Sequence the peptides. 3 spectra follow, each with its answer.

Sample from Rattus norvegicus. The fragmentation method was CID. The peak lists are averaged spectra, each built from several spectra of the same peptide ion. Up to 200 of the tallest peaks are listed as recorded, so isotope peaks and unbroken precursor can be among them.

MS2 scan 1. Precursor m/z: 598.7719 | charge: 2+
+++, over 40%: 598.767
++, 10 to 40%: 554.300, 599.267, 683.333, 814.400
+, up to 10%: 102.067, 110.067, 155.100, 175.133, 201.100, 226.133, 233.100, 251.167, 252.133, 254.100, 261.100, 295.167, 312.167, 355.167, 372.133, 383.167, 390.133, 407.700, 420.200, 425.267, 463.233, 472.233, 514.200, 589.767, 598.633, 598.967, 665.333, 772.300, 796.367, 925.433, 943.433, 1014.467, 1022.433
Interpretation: Q[Gln->pyro-Glu]AAEMEELHR
Estimated confidence: 99%
Ion assignments: y2 = 312.167 | a4 = 355.167 | b4 = 383.167 | int. EME = 390.133 | y6²⁺ = 407.700 | y3 = 425.267 | y7-H2O²⁺ = 463.233 | y7²⁺ = 472.233 | b5 = 514.200 | y4 = 554.300 | p-H2O²⁺ = 589.767 | p²⁺ = 598.767 | p²⁺ isotope = 599.267 | y5-H2O = 665.333 | y5 = 683.333 | b7 = 772.300 | y6-H2O = 796.367 | y6 = 814.400 | y7-H2O = 925.433 | y7 = 943.433 | y8 = 1014.467 | b9 = 1022.433

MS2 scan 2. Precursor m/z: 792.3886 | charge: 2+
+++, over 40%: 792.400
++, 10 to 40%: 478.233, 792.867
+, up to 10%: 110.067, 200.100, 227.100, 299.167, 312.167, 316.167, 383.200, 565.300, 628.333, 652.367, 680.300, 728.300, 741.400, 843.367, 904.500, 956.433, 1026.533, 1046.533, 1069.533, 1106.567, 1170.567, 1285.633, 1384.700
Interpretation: AQVDTLLYDSPGAHP
Estimated confidence: 99%
Ion assignments: b2 = 200.100 | b3 = 299.167 | y5 = 478.233 | b6 = 628.333 | y7 = 680.300 | b7 = 741.400 | p²⁺ = 792.400 | y8 = 843.367 | b8 = 904.500 | y9 = 956.433 | y10 = 1069.533 | b10 = 1106.567 | y11 = 1170.567 | y12 = 1285.633 | y13 = 1384.700

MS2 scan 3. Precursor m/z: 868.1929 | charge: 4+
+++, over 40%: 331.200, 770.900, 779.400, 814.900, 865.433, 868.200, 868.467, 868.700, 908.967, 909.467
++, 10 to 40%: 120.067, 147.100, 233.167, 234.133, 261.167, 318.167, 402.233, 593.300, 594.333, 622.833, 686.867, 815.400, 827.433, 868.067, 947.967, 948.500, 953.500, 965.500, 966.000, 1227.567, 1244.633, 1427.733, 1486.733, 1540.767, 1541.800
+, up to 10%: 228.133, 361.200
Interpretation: LFGFGASIFSQASNLISTAGQQGPHPQTGPAAPSK
Estimated confidence: 90%
Ion assignments: y5-H2O²⁺ = 228.133 | a2 = 233.167 | b2 = 261.167 | y3 = 331.200 | y4 = 402.233 | b6 = 593.300 | y12²⁺ = 594.333 | y13²⁺ = 622.833 | y14²⁺ = 686.867 | y16-NH3²⁺ = 770.900 | y16²⁺ = 779.400 | y17²⁺ = 814.900 | y17²⁺ isotope = 815.400 | y18²⁺ = 865.433 | p⁴⁺ = 868.200 | y19²⁺ = 908.967 | y19²⁺ isotope = 909.467 | y10 = 953.500 | y20²⁺ = 965.500 | y20²⁺ isotope = 966.000 | y13-NH3 = 1227.567 | y13 = 1244.633 | b14 = 1427.733 | b15 = 1540.767